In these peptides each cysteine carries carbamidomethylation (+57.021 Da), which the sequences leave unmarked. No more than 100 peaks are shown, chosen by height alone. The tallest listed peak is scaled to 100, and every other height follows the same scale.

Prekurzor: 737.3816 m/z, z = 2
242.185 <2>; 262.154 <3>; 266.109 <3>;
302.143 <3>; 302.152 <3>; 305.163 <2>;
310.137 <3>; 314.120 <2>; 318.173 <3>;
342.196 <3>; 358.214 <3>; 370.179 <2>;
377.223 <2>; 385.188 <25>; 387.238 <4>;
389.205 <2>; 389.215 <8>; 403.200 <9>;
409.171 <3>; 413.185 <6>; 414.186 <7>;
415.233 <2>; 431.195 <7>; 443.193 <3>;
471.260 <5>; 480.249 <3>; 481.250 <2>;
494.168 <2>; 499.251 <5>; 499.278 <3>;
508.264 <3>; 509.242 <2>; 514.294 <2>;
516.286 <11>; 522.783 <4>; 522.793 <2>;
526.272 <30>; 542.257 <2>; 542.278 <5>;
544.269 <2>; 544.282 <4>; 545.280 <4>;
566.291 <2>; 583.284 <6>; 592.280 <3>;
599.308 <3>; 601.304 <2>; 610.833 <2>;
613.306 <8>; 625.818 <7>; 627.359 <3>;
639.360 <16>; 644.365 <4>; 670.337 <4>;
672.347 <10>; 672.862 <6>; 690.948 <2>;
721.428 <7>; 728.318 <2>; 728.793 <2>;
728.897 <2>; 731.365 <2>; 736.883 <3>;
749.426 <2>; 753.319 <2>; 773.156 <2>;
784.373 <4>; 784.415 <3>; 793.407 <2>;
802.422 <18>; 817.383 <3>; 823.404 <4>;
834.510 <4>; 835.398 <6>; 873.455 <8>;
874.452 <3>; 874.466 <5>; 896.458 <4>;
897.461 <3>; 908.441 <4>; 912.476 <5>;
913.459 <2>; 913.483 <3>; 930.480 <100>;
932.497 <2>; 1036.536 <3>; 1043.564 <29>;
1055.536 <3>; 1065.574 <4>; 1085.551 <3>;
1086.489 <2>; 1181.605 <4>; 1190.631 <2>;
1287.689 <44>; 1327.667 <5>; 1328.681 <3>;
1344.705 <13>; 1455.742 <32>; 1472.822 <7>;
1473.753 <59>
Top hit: EGPFLGAYIHAGNK
Assignment confidence: 99%
Modified residues: none | Elemental formula: C68H100N18O19 | Monoisotopic mass: 1472.7412 Da | Bond coverage: 12 of 13 | Protein: Elongation factor Ts (tsf, A0A3M7L7Q4) | Protein positions: 145-158 | Species: Chryseobacterium nematophagum | Neutral mass: 1472.749 Da | Specificity: one end was not made by the enzyme | Residues whose order the peaks leave open: G12-N13
Matched peaks: 266.109 is b3-H2O, 302.152 is internal GPF, 318.173 is y3, 358.214 is internal PFL, 389.215 is y4, 403.200 is a4, 413.185 is b4-H2O, 415.233 is internal GPFL, 431.195 is b4, 509.242 is y5-NH3, 516.286 is a5, 526.272 is y5, 544.282 is b5, 583.284 is b6-H2O, 601.304 is b6, 639.360 is y6, 672.347 is b7, 672.862 is y13++, 802.422 is y7, 817.383 is b8-H2O, 835.398 is b8, 873.455 is y8, 874.452 is y8 13C, 874.466 is y8 13C, 913.459 is y9-NH3, 930.480 is y9, 1043.564 is y10, 1085.551 is b10, 1190.631 is y11, 1287.689 is y12, 1327.667 is b13, 1328.681 is b13 13C, 1344.705 is y13, 1473.753 is parent

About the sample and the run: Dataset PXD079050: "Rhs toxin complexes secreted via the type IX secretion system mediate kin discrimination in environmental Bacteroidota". The sample derives from Chryseobacterium nematophagum. Sample conditions: material: culture supernatant (secreted proteins); time: overnight culture; extract: TCA precipitation. Peptides were produced with trypsin as the protease. The data come from timsTOF HT.